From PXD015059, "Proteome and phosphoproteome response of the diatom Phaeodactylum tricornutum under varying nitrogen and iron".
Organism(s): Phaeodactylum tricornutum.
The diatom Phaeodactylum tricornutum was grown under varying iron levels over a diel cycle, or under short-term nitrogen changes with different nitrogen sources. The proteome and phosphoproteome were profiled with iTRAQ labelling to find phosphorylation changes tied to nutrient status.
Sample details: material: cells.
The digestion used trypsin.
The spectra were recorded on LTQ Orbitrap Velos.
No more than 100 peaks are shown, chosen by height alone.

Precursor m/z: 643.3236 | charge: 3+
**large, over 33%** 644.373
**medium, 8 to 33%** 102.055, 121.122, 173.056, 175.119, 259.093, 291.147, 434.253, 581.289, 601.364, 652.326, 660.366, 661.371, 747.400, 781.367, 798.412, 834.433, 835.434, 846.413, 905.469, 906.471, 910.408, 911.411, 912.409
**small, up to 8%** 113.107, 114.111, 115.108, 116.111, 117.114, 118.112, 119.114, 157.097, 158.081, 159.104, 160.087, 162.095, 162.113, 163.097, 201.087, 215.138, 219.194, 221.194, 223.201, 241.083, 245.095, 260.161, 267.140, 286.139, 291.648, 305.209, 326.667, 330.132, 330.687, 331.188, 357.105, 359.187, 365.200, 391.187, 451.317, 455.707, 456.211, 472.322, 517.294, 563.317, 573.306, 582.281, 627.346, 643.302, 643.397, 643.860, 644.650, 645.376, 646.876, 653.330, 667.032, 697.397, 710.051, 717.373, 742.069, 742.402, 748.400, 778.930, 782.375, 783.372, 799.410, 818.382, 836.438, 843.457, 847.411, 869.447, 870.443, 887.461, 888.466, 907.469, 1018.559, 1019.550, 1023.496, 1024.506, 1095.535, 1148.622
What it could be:
- (itraq8)-EM(ox)AEEIASSPSSITR | 0.99
Mods: an iTRAQ 8-plex tag on the N-terminus and oxidation on M2
Chemical formula: C72[13C]7H134N21[15N]O31S
Precursor error: -1.1 ppm
Bonds covered: 11 of 14
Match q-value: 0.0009
Neutral mass: 1926.949 Da
Order not fixed by the main ion series: S11-T14
Fragment assignments: 102.055: immonium E | 113.107: reporter ion | 114.111: reporter ion | 115.108: reporter ion | 116.111: reporter ion | 117.114: reporter ion | 118.112: reporter ion | 119.114: reporter ion | 121.122: reporter ion | 175.119: y1 | 201.087: int AE | 215.138: int IT | 241.083: int EE-H2O | 259.093: int EE | 330.132: int AEE | 330.687: y6++ | 331.188: y6++ 13C | 365.200: y7-H2O++ | 434.253: b1 | 517.294: b2-CH4SO | 563.317: y5 | 581.289: b2 | 652.326: b3 | 653.330: b3 13C | 660.366: y6 | 661.371: y6 13C | 717.373: b4-CH4SO | 747.400: y7 | 748.400: y7 13C | 781.367: b4 | 782.375: b4 13C | 783.372: b4 13C2 | 834.433: y8 | 835.434: y8 13C | 836.438: y8 13C2 | 846.413: b5-CH4SO | 847.411: b5-CH4SO 13C | 887.461: y9-H2O | 888.466: y9-H2O 13C | 905.469: y9 | 906.471: y9 13C | 907.469: y9 13C2 | 910.408: b5 | 911.411: b5 13C | 912.409: b5 13C2 | 1018.559: y10 | 1023.496: b6 | 1024.506: b6 13C